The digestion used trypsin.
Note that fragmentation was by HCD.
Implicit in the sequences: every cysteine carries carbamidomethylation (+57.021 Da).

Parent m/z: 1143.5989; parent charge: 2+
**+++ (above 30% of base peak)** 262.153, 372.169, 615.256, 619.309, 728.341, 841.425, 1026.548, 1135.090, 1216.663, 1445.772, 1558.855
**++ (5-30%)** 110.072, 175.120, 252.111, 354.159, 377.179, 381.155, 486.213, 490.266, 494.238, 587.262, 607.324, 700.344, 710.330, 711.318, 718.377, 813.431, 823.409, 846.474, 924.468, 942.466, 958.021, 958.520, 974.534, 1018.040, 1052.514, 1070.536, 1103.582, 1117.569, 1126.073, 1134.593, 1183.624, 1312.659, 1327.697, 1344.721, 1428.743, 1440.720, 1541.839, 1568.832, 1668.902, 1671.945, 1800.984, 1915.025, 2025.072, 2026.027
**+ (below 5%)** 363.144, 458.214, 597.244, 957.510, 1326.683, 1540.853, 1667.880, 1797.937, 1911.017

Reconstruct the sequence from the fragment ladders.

With m/z 1143.5989 and charge 2+, the precursor has a neutral mass of 2285.183 Da.

y ladder as read from the C-terminus, with water plus a proton (19.018) as the base:
y1 175.120: +156.102 = R
y2 262.153: +87.033 = S
y3 377.179: +115.026 = D
y4 490.266: +113.087 = L/I
y5 619.309: +129.043 = E
y6 718.377: +99.068 = V
y7 846.474: +128.097 = K
y8 974.534: +128.060 = Q
y9 1103.582: +129.048 = E
y10 1216.663: +113.081 = L/I
y11 1344.721: +128.058 = Q
y12 1445.772: +101.051 = T
y13 1558.855: +113.083 = L/I
y14 1671.945: +113.090 = L/I
y15 1800.984: +129.039 = E
y16 1915.025: +114.041 = N
From the last y ion to the intact peptide (MH+): 371.17 = an unread stretch

b series (read from the N-terminus; start 1.007, a proton):
b? 372.169: +371.162 = an unread stretch
b? 486.213: +114.044 = N
b? 615.256: +129.043 = E
b? 728.341: +113.085 = L/I
b? 841.425: +113.084 = L/I
b? 1070.536: +229.111 = tentatively Q + T, order unknown
b? 1183.624: +113.088 = L/I
b? 1312.659: +129.035 = E
b? 1440.720: +128.061 = Q
b? 1568.832: +128.112 = K

So far the sequence reads [371.162]NELLTQLEQKVELDSR, with masses in place of the unread parts. Each L may be isoleucine.

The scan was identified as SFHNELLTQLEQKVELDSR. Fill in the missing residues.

Gap 371.162 -> SFH (371.159)
Peptide mass: 2285.165 Da (calculated).

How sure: 99%
Peak identities: imm. H (110.072), y1 (175.120), HN internal (252.111), y2 (262.153), b3-H2O (354.159), HNE-H2O internal (363.144), b3 (372.169), y3 (377.179), HNE internal (381.155), b4 (486.213), y4 (490.266), HNEL internal (494.238), a5 (587.262), b5-H2O (597.244), b5 (615.256), y5 (619.309), a6 (700.344), b6-H2O (710.330), b6-NH3 (711.318), y6 (718.377), b6 (728.341), a7 (813.431), b7-H2O (823.409), b7 (841.425), y7 (846.474), b8-H2O (924.468), y8-NH3 (957.510), y16^2+ (958.021), y16^2+ iso1 (958.520), y8 (974.534), y17-NH3^2+ (1018.040), y17^2+ (1026.548), b9-H2O (1052.514), b9 (1070.536), y9 (1103.582), prec-H2O^2+ (1134.593), prec-NH3^2+ (1135.090), b10 (1183.624), y10 (1216.663), b11 (1312.659), y11-NH3 (1327.697), y11 (1344.721), y12-NH3 (1428.743), b12 (1440.720), y12 (1445.772), y13-H2O (1540.853), y13-NH3 (1541.839), y13 (1558.855), b13 (1568.832), b14 (1667.880), y14 (1671.945), y15 (1800.984), y16 (1915.025)